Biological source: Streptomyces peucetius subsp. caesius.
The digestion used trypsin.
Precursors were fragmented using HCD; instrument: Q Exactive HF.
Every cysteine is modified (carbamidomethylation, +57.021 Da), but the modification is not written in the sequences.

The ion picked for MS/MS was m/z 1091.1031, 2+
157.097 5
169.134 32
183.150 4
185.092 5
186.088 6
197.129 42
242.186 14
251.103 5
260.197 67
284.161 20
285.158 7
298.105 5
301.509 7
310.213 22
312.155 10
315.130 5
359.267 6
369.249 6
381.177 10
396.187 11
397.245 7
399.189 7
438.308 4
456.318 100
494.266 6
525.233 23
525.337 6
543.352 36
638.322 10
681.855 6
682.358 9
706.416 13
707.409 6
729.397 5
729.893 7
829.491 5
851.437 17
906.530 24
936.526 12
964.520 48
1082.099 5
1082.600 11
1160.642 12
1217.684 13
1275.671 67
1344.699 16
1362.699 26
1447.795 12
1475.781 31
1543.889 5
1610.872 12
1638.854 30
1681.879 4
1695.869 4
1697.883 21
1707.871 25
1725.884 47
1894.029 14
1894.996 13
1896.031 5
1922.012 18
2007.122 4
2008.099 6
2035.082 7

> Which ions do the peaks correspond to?
y4 (456.32), b12 (1275.67), y2 (260.20), b9 (964.52), b16 (1725.88), int(PV) (197.13), y5 (543.35), int(PV-CO) (169.13), b14 (1475.78), b15 (1638.85), b13 (1362.70), b16-H2O (1707.87), y8 (906.53), b5 (525.23), int(IPV) (310.21), a16 (1697.88), int(SPV) (284.16), b18 (1922.01), b8 (851.44), b13-H2O (1344.70), y2-H2O (242.19), y11 (1217.68), y6 (706.42), a9 (936.53), b11 (1160.64), a14 (1447.80), prec-NH3++ (1082.60), b4 (396.19), b6 (638.32), int(PVD) (312.16), b13++ isotope (682.36), int(PVDS) (399.19), int(SPVL) (397.25), b14-NH3++ (729.89), b19 (2035.08), int(VGQ) (285.16), int(GQ) (186.09), y3 (359.27), y5-H2O (525.34), b13++ (681.86), int(GQE) (315.13), b3-NH3 (251.10), y14 (1543.89), b14-H2O++ (729.40), prec-H2O++ (1082.10), int(SP) (185.09), int(VG) (157.10), y4-H2O (438.31)

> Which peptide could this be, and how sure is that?
(pyro)-QVGQEIGRIPVDSIYSPVLK
Posterior probability: 0.99

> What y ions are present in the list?
y2, y3, y4, y5, y6, y8, y11 and y14.

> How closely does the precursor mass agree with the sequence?
The m/z should be 1091.0993 in theory, so the error is +3.4 ppm.

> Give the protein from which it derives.
DNA-directed RNA polymerase subunit alpha (rpoA, A0ABY6IA33), residues 154 to 173.

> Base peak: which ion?
Identity of m/z 456.318: y4 - the last 4 residues (PVLK), charge 1+.